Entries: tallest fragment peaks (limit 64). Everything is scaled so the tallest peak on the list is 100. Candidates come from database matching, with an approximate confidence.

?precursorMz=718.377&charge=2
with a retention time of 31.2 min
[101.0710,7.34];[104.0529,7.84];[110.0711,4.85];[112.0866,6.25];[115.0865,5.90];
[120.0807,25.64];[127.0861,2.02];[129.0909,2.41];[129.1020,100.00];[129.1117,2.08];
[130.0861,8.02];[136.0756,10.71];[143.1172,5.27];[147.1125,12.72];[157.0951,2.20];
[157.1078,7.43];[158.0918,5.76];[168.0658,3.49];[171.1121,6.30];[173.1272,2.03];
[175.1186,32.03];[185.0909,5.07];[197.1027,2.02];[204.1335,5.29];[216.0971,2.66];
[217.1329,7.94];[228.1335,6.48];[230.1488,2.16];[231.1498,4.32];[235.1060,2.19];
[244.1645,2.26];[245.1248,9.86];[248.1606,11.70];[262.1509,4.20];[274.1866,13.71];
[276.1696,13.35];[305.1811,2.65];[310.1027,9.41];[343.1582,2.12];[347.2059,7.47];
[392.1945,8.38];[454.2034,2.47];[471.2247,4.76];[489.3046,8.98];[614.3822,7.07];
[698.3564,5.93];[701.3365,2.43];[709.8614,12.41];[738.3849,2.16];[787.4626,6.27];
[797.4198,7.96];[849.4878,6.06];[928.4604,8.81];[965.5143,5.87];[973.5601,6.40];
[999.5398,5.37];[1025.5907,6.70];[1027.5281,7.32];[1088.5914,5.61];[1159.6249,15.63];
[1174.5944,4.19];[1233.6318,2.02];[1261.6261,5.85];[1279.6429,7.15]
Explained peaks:
175.12: y1
120.08: Imm-F
709.86: p-NH3²⁺
245.12: y2-NH3
928.46: b8
392.19: y3-NH3
797.42: b7
104.05: Imm-M
157.11: y1-H2O
101.07: Imm-Q
1027.53: b9
1279.64: y11
112.09: Imm-R-NH3
698.36: b6
965.51: y8
1261.63: b11
158.09: y1-NH3
999.54: a9
471.22: b4
262.15: y2
1174.59: b10
454.20: b4-NH3
738.38: y6
129.11: a1
197.10: b2-NH3
1233.63: a11
Peptide: RGQEQVVMVFSR (0.99)
Bond coverage: 8 of 11
Protein: Thioredoxin domain-containing protein (PCOR1329_LOCUS49077, A0ABN9UJG9)
Residues: 703-714
Measured neutral mass: 1434.739 Da
Residues the ladder does not order: G2-E4, Q5-V6

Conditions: Organism of origin: Prorocentrum donghaiense. Conditions of this sample: material: cells (field phytoplankton); setting: coastal sea, dinoflagellate bloom area; extract: tryptic peptides, high-pH reversed-phase fraction. The proteins were cleaved with trypsin. Spectra were recorded on Q Exactive HF using HCD fragmentation.